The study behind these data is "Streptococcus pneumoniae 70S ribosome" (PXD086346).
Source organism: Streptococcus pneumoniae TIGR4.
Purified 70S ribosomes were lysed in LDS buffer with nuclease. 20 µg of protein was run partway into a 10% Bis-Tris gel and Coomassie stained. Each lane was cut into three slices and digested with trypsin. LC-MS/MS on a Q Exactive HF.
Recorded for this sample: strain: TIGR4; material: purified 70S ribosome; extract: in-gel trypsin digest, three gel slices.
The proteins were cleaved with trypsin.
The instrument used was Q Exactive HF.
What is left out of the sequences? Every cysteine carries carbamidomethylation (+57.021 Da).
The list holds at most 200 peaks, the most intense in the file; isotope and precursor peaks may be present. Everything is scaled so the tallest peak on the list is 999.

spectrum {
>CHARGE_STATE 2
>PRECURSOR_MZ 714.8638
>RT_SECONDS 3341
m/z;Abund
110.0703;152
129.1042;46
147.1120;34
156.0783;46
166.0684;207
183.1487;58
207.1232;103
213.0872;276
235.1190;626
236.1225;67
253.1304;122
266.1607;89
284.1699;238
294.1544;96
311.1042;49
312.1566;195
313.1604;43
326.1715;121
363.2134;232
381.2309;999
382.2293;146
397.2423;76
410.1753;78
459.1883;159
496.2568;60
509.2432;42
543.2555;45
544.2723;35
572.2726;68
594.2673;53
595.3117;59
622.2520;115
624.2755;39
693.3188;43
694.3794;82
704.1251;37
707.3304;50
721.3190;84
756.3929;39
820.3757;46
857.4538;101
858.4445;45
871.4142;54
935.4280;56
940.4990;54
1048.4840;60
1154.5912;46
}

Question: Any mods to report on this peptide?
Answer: Yes. Mods: oxidation on M5.

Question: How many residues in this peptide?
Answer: Residues: 12.

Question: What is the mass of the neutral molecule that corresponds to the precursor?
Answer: First m/z − 1.00728, then × 2: 1427.713 Da.

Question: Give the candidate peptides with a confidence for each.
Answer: IPDVM[Oxidation]YVVDPHK
Conf.: secure
Next best: none

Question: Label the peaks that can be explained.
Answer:
* 110.0703 = imm H
* 147.1120 = y1
* 183.1487 = a2
* 266.1607 = y2-H2O
* 284.1699 = y2
* 312.1566 = internal-PDV
* 313.1604 = internal-PDV iso1
* 326.1715 = b3
* 363.2134 = y3-H2O
* 381.2309 = y3
* 410.1753 = internal-VM[Oxidation]Y
* 459.1883 = internal-PDVM[Oxidation]
* 496.2568 = y4
* 509.2432 = internal-VM[Oxidation]YV
* 572.2726 = b5
* 595.3117 = y5
* 622.2520 = internal-PDVM[Oxidation]Y
* 694.3794 = y6
* 721.3190 = internal-PDVM[Oxidation]YV
* 857.4538 = y7
* 1048.4840 = b9

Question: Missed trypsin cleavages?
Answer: Zero.